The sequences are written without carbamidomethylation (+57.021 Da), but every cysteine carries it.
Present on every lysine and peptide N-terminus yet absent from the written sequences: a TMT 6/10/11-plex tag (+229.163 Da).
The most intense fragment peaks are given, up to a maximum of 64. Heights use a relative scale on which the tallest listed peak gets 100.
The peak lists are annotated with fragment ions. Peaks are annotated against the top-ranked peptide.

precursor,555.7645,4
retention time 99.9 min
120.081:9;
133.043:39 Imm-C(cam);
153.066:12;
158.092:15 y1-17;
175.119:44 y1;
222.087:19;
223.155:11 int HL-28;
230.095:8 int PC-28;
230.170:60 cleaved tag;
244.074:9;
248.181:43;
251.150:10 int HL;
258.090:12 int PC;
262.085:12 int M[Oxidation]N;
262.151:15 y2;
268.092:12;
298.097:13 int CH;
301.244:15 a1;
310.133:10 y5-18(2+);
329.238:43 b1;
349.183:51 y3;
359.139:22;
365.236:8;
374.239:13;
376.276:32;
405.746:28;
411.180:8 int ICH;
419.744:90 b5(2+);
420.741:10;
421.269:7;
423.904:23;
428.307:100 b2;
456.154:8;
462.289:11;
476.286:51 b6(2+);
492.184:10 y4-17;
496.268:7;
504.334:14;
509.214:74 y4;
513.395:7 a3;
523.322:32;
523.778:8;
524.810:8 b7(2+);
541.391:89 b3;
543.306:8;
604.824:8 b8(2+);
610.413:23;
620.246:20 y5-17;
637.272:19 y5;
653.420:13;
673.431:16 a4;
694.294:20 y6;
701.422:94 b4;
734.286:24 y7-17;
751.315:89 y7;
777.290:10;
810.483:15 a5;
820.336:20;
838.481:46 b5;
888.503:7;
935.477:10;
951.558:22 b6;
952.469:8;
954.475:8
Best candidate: VVICHLPCM[Oxidation]NGGQCSSR
Confidence: 0.99
Modified residues: oxidation on M9; Chemical formula: C86[13C]4H151N28[15N]O28S4; Theoretical neutral mass: 2219.0271 Da; Mass error: +0.8 ppm; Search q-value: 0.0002; Species: Homo sapiens

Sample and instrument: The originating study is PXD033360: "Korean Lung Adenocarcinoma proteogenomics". The sample material stems from Homo sapiens. The proteins were cleaved with trypsin. Note that the data were acquired on Q Exactive with HCD fragmentation.